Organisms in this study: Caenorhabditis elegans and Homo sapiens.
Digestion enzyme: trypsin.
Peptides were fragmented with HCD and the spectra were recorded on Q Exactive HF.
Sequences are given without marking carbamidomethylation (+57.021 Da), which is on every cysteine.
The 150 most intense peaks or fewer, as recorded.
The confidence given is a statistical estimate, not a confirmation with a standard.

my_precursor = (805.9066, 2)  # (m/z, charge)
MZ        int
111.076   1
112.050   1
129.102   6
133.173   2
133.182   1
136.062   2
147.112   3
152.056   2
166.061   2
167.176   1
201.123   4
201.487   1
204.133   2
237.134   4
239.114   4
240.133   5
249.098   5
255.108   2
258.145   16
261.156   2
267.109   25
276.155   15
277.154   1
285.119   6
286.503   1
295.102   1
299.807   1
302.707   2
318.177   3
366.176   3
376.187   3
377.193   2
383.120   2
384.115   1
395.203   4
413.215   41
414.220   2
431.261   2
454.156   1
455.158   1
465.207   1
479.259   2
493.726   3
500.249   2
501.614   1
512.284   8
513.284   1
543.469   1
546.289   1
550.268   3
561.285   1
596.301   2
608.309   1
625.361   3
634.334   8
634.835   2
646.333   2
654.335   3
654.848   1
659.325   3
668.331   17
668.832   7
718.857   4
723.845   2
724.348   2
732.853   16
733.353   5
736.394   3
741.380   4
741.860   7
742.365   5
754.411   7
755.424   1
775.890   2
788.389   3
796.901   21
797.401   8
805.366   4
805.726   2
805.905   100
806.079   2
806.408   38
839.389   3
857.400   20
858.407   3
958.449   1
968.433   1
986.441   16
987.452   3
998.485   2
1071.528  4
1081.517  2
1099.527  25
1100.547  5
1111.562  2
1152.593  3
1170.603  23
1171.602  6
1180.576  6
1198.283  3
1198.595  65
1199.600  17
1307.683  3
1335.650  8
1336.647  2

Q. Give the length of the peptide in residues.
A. 13 residues in total.

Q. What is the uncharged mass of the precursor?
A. Applying (m/z − 1.00728) × 2 yields 1609.799 Da.

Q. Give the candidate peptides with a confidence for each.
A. EVDRLEDELVHEK [confident]

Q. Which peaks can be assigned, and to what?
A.
147.112 y1
276.155 y2
413.215 y3
512.284 y4
625.361 y5
754.411 y6
998.485 y8
1111.562 y9
634.334 y10++
741.380 y12++
500.249 b4
857.400 b7
986.441 b8
493.726 b8++
1099.527 b9
550.268 b9++
1198.595 b10
1335.650 b11
668.331 b11++
732.853 b12++
129.102 y1-H2O
258.145 y2-H2O
395.203 y3-H2O
736.394 y6-H2O
596.301 b5-NH3
839.389 b7-H2O
968.433 b8-H2O
1081.517 b9-H2O
1180.576 b10-H2O
659.325 b11-H2O++
723.845 b12-H2O++
201.123 a2
958.449 a8
1071.528 a9
1170.603 a10
796.901 precursor-H2O++
805.905 precursor++
237.134 int. VH
239.114 int. HE-CO
249.098 int. HE-H2O
267.109 int. HE
366.176 int. VHE
479.259 int. ELVH
414.220 y3 isotope
513.284 y4 isotope
634.835 y10++ isotope
668.832 b11++ isotope
724.348 b12-H2O++ isotope
733.353 b12++ isotope
797.401 precursor-H2O++ isotope
806.408 precursor++ isotope
858.407 b7 isotope
987.452 b8 isotope
1171.602 a10 isotope
1199.600 b10 isotope
1336.647 b11 isotope